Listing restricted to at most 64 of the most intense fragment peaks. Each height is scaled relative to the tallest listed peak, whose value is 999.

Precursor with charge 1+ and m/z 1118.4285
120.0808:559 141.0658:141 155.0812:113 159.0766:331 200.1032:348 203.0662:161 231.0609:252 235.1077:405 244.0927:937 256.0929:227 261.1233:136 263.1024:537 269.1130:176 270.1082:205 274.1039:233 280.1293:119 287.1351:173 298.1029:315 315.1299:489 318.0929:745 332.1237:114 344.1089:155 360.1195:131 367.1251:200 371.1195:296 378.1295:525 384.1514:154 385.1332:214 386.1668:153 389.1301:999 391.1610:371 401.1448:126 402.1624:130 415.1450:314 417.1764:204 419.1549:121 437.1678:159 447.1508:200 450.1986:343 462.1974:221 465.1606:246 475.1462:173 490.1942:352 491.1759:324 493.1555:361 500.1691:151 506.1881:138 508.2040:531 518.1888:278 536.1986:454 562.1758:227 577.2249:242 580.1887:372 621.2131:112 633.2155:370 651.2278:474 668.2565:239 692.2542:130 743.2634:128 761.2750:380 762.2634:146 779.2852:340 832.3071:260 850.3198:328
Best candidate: ASDDFDQASY
Confidence: 99%
Elemental formula: C47H63N11O21 | Calculated mass: 1117.4200 Da | Backbone bonds with an ion: 7 of 9 | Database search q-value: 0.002 | Source protein: Pleckstrin homology-like domain family B member 2 (PHLDB2, Q86SQ0) | Observed mass: 1117.421 Da | Order not fixed by the main ion series: A1-S2, S9-Y10
Assignments:
120.0808 559 Imm-F
141.0658 141 ?
155.0812 113 ?
159.0766 331 b2
200.1032 348 ?
203.0662 161 ?
231.0609 252 ?
235.1077 405 ?
244.0927 937 ?
256.0929 227 ?
261.1233 136 ?
263.1024 537 ?
269.1130 176 y2
270.1082 205 ?
274.1039 233 b3
280.1293 119 ?
287.1351 173 internal QAS
298.1029 315 ?
315.1299 489 internal DQA
318.0929 745 internal SDD
332.1237 114 ?
344.1089 155 ?
360.1195 131 ?
367.1251 200 ?
371.1195 296 ?
378.1295 525 internal DDF
384.1514 154 ?
385.1332 214 ?
386.1668 153 ?
389.1301 999 b4
391.1610 371 internal FDQ
401.1448 126 ?
402.1624 130 internal DQAS
415.1450 314 ?
417.1764 204 ?
419.1549 121 ?
437.1678 159 ?
447.1508 200 ?
450.1986 343 y4-H2O
462.1974 221 internal FDQA
465.1606 246 internal SDDF
475.1462 173 ?
490.1942 352 ?
491.1759 324 ?
493.1555 361 internal DDFD
500.1691 151 ?
506.1881 138 internal DFDQ
508.2040 531 a5
518.1888 278 b5-H2O
536.1986 454 b5
562.1758 227 ?
577.2249 242 ?
580.1887 372 ?
621.2131 112 ?
633.2155 370 b6-H2O
651.2278 474 b6
668.2565 239 ?
692.2542 130 ?
743.2634 128 ?
761.2750 380 b7-H2O
762.2634 146 b7-NH3
779.2852 340 b7
832.3071 260 b8-H2O
850.3198 328 b8

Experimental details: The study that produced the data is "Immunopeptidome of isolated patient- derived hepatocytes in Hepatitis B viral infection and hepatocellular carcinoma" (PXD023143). The sample material stems from Homo sapiens. Experimental condition: extract: HLA-I bound peptides (immunoprecipitation). Digestion protocol: none (no protease). Tandem mass spectra were obtained on Orbitrap Fusion Lumos by means of HCD fragmentation.